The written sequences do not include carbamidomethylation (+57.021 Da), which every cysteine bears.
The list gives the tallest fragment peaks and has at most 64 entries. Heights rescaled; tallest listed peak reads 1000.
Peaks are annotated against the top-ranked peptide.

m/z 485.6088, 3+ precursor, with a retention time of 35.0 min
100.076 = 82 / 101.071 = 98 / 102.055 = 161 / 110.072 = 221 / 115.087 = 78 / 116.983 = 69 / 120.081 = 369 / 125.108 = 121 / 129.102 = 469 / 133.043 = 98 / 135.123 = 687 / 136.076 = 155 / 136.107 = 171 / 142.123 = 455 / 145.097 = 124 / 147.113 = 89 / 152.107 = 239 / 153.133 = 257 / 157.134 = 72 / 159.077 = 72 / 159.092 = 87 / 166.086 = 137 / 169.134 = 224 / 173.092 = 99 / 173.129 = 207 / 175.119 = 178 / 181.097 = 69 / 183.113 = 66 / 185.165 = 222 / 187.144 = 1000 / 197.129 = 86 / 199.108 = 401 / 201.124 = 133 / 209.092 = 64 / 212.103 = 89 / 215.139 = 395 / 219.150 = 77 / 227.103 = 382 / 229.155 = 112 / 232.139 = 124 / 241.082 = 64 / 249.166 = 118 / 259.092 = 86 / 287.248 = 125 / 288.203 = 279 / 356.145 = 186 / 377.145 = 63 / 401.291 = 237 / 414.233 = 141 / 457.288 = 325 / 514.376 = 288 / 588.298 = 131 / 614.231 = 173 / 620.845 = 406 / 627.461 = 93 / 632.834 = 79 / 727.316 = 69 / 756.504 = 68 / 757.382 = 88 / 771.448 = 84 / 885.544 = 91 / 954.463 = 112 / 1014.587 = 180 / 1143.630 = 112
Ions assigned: 102.055 (immonium E), 135.123 (y1-H2O+), 136.107 (y1-NH3+), 153.133 (y1+), 187.144 (a2+), 197.129 (b2-H2O+), 215.139 (b2+), 287.248 (y2+), 356.145 (internal PEE), 401.291 (y3+), 414.233 (y10+++), 514.376 (y4+), 614.231 (internal PEEEE), 620.845 (y10++), 627.461 (y5+), 727.316 (internal PEEEEI), 756.504 (y6+), 885.544 (y7+), 1014.587 (y8+), 1143.630 (y9+)
Candidate sequences:
1) LTPEEEEILNK[+6.0201]K[+6.0201] [high, 99%]
Elemental formula: C51[13C]12H107N15O23
Precursor mass error: -1.4 ppm
Cleavages seen: 10 of 11
From protein: Small ribosomal subunit protein eS8 (Rps8, P62242)
Protein positions: 129-140
Protein's organism: Mus musculus
Order not fixed by the main ion series: L1-T2

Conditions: The biological material was derived from Mus musculus. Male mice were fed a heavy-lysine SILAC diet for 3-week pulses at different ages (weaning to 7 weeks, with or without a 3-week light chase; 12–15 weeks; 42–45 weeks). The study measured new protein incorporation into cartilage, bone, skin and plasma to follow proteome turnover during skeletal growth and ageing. Sample conditions: treatment: pulsed SILAC heavy lysine diet. The proteins had been digested by trypsin. Fragmented using HCD.